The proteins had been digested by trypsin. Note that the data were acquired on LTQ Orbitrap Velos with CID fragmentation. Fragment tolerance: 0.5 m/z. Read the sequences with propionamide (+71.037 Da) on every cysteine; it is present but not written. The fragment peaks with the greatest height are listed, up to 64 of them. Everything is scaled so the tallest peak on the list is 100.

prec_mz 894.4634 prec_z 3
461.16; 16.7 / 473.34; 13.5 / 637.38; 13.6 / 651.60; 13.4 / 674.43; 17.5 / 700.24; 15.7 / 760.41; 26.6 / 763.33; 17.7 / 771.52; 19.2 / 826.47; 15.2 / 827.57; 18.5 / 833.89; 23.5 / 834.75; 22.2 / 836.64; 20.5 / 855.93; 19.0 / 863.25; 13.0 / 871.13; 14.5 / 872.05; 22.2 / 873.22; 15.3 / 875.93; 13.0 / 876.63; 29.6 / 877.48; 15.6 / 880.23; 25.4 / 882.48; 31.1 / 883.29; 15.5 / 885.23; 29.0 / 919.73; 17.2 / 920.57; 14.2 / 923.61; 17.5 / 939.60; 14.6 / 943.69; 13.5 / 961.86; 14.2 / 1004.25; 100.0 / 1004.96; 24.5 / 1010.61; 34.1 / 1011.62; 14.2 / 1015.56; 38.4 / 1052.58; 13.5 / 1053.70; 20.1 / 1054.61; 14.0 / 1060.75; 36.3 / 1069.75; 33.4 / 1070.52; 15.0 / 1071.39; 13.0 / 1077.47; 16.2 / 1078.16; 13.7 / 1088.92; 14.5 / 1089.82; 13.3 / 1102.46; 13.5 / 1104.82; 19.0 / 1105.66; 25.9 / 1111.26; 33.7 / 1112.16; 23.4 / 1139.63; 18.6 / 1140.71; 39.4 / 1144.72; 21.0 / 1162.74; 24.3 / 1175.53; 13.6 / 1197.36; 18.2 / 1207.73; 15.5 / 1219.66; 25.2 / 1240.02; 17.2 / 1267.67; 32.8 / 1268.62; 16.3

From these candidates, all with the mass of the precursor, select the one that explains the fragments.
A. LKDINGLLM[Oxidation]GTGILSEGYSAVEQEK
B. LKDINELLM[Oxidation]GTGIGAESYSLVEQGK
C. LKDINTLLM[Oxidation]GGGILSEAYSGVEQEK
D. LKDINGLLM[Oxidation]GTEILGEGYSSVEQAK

Answer: B

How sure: high
Peak assignments:
mz,ion
461.16,y4
760.41,y7
923.61,y8
1010.61,y9
1139.63,y10
1267.67,y12
872.05,y17^2
826.47,b7
939.60,b8
651.60,b12^2
836.64,b16^2
880.23,b17^2
961.86,b18^2
1004.96,b19^2
1111.26,b21^2
1011.62,y9 isotope
1268.62,y12 isotope